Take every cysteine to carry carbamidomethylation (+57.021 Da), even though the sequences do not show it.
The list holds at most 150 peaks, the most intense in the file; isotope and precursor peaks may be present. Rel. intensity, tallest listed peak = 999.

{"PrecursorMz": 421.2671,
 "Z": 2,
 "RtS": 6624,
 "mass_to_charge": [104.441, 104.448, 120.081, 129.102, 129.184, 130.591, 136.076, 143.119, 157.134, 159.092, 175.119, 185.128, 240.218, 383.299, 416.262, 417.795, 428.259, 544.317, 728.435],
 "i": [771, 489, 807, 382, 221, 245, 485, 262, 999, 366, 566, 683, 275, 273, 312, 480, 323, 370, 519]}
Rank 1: LALQALGR 99%
PTMs: none
Theoretical neutral mass: 840.5181 Da
Precursor mass error: +1.8 ppm
Explained intensity: 39%
Bond coverage: 5 of 7
Species: Bordetella bronchiseptica
Order not fixed by the main ion series: A5-G7
Fragment annotation:
175.119  y1
416.262  y4
544.317  y5
728.435  y7
185.128  b2
157.134  a2

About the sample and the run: Material from Bordetella bronchiseptica was analysed. The sample: material: cells; medium: Stainer-Scholte medium. Protease: trypsin. For these measurements the instrument was Q Exactive.